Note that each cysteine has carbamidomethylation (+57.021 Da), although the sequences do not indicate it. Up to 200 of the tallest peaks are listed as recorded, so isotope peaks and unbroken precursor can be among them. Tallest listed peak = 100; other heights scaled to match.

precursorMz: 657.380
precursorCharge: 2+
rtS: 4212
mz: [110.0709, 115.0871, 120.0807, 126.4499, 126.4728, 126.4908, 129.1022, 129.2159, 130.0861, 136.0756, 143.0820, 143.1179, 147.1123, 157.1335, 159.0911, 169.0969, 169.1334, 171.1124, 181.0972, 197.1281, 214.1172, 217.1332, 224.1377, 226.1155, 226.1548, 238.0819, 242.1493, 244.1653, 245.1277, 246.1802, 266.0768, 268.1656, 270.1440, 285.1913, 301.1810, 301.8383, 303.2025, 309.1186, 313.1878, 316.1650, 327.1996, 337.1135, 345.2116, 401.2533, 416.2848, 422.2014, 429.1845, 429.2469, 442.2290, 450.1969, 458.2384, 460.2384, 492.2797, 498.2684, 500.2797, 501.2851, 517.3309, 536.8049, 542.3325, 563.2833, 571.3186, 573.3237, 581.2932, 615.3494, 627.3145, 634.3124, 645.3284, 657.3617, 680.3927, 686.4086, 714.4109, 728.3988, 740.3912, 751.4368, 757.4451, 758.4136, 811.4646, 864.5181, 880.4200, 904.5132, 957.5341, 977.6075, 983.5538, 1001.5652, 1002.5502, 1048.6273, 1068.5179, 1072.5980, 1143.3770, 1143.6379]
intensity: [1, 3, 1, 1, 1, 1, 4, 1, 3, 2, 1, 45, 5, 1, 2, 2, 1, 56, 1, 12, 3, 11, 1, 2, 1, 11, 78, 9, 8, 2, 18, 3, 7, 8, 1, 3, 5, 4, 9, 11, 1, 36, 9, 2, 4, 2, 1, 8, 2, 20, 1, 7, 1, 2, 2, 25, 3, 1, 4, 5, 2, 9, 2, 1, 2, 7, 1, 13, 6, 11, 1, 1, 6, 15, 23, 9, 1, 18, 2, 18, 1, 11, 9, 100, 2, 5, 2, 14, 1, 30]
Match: AVAAPFALLDTPK
Conf.: 0.99
Share of listed intensity explained: 68% | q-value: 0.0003 | Protein: Uncharacterized protein (SMACR_02671, A0A8S9A356) | Organism: Sordaria macrospora | Measured neutral mass: 1312.745 Da | Specificity: one end was not made by the enzyme | Order not shown by the fragments: A1-V2
What each peak is: 1001.5652 is y9, 242.1493 is b3, 171.1124 is b2, 143.1179 is a2, 1143.6379 is y11, 501.2851 is y9++, 757.4451 is y7, 904.5132 is y8, 1072.5980 is y10, 657.3617 is internal PFALLD, 686.4086 is y6, 217.1332 is internal PF-CO, 316.1650 is internal APF, 313.1878 is b4, 573.3237 is y5, 345.2116 is y3, 983.5538 is y9-H2O, 244.1653 is y2, 245.1277 is internal PF, 285.1913 is a4, 429.2469 is internal PFAL, 460.2384 is y4, 147.1123 is y1, 542.3325 is internal PFALL, 129.1022 is y1-H2O, 130.0861 is y1-NH3, 115.0871 is internal AA-CO, 442.2290 is y4-H2O, 169.0969 is internal AP, 492.2797 is y9-H2O++, 143.0820 is internal AA, 536.8049 is y10++, 327.1996 is y3-H2O, 120.0807 is imm(F), 226.1548 is y2-H2O, 224.1377 is b3-H2O

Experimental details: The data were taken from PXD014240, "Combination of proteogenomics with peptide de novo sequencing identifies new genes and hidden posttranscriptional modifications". The sample was sourced from Sordaria macrospora. Protease: trypsin.